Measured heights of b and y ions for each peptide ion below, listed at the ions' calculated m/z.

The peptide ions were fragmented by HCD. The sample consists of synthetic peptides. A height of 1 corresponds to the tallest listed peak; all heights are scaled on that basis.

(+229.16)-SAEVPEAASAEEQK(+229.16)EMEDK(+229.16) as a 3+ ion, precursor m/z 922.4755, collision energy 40
(317.202 0.17)[b1] (376.276 0.32)[y1] (388.239 0.20)[b2] (491.303 0.07)[y2] (517.282 1.00)[b3] (616.350 0.37)[b4]
(619.347 0.02)[y6²⁺] (620.345 0.05)[y3] (683.376 0.02)[y7²⁺] (713.403 0.02)[b5] (747.897 0.02)[y8²⁺] (751.386 0.07)[y4]
(842.446 0.07)[b6] (880.428 0.06)[y5] (891.453 0.02)[y11²⁺] (913.483 0.04)[b7] (962.490 0.01)[y13²⁺] (984.520 0.02)[b8]
(1071.552 0.01)[b9] (1075.538 0.04)[y15²⁺] (1237.686 0.01)[y6] (1271.632 0.01)[b11] (1400.674 0.01)[b12]

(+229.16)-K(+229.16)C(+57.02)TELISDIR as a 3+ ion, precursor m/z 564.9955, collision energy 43
(175.119 0.31)[y1] (288.203 1.00)[y2] (294.218 0.02)[b1²⁺] (374.233 0.03)[b2²⁺] (424.757 0.04)[b3²⁺] (489.278 0.40)[b4²⁺]
(545.820 0.20)[b5²⁺] (587.428 0.01)[b1] (602.362 0.04)[b6²⁺] (603.346 0.02)[y5] (645.878 0.02)[b7²⁺] (703.392 0.12)[b8²⁺]
(716.430 0.02)[y6] (977.549 0.02)[b4] (1106.551 0.01)[y9]

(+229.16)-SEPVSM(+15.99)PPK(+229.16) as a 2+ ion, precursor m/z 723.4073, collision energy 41
(317.202 0.27)[b1] (376.276 0.43)[y1] (446.245 0.69)[b2] (473.328 0.29)[y2] (543.298 0.12)[b3] (570.381 1.00)[y3]
(642.366 0.19)[b4] (717.417 0.02)[y4] (729.398 0.31)[b5] (804.449 0.03)[y5] (876.433 0.04)[b6] (1000.570 0.03)[y7]

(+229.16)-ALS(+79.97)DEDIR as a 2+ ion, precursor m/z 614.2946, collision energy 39
(175.119 0.33)[y1] (288.203 1.00)[y2] (301.207 0.12)[b1] (403.230 0.02)[y3] (414.291 0.06)[b2] (532.273 0.06)[y4]
(647.299 0.01)[y5] (940.386 0.01)[b6]

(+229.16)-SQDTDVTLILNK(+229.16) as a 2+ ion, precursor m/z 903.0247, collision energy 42
(317.202 0.46)[b1] (376.276 0.55)[y1] (445.261 0.23)[b2] (490.319 0.44)[y2] (560.288 0.74)[b3] (603.403 0.37)[y3]
(661.335 0.09)[b4] (716.487 0.16)[y4] (776.362 1.00)[b5] (829.571 0.06)[y5] (875.431 0.26)[b6] (930.619 0.07)[y6]
(976.478 0.33)[b7] (1029.687 0.04)[y7] (1089.562 0.17)[b8] (1202.647 0.09)[b9] (1245.762 0.02)[y9] (1315.731 0.02)[b10]

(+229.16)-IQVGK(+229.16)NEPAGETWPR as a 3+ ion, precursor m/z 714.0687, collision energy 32
(175.119 0.12)[y1] (272.172 0.20)[y2] (343.254 0.33)[b1] (457.230 0.03)[y8²⁺] (458.251 0.07)[y3] (471.313 0.26)[b2]
(492.834 0.16)[b5²⁺] (549.855 0.18)[b6²⁺] (559.299 0.37)[y4] (570.381 0.14)[b3] (614.377 1.00)[b7²⁺] (627.403 0.04)[b4]
(662.903 0.04)[b8²⁺] (688.341 0.02)[y5] (698.422 0.14)[b9²⁺] (726.932 0.13)[b10²⁺] (745.363 0.09)[y6] (757.402 0.05)[y11²⁺]
(785.912 0.30)[y12²⁺] (791.454 0.61)[b11²⁺] (816.400 0.05)[y7] (835.447 0.24)[y13²⁺] (841.978 0.50)[b12²⁺] (899.476 0.60)[y14²⁺]
(913.453 0.76)[y8] (935.017 0.20)[b13²⁺] (1042.495 0.08)[y9] (1156.538 0.10)[y10] (1227.746 0.04)[b7] (1669.886 0.01)[y13]

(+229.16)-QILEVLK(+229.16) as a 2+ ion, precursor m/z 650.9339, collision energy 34
(358.229 1.00)[b1] (376.276 0.76)[y1] (471.313 0.70)[b2] (489.360 0.50)[y2] (584.397 0.40)[b3] (588.428 0.42)[y3]
(713.440 0.66)[b4] (717.471 0.52)[y4] (812.508 0.52)[b5] (830.555 0.79)[y5] (925.592 0.35)[b6] (943.639 0.64)[y6]

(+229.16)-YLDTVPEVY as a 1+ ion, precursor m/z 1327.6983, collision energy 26
(393.234 0.04)[b1] (506.318 0.05)[b2] (507.245 0.04)[y4] (621.345 0.20)[b3] (722.392 0.30)[b4] (821.461 1.00)[b5]
(918.513 0.02)[b6] (1047.556 0.09)[b7] (1146.624 0.14)[b8]

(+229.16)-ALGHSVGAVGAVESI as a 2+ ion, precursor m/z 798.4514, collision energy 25
(132.102 0.01)[y1] (219.134 0.04)[y2] (301.207 0.01)[b1] (348.177 0.05)[y3] (414.291 0.01)[b2] (426.250 0.03)[b7²⁺]
(447.245 0.03)[y4] (461.769 0.12)[b8²⁺] (471.313 0.01)[b3] (511.303 0.19)[b9²⁺] (518.282 0.01)[y5] (539.814 0.23)[b10²⁺]
(575.333 0.83)[b11²⁺] (608.372 0.05)[b4] (624.867 0.71)[b12²⁺] (674.372 0.05)[y7] (689.388 1.00)[b13²⁺] (695.404 0.03)[b5]
(732.904 0.45)[b14²⁺] (745.409 0.01)[y8] (794.472 0.10)[b6] (802.430 0.05)[y9] (851.494 0.03)[b7] (901.499 0.01)[y10]
(922.531 0.10)[b8] (988.531 0.01)[y11] (1021.599 0.16)[b9] (1078.621 0.01)[b10] (1149.658 0.05)[b11] (1248.726 0.04)[b12]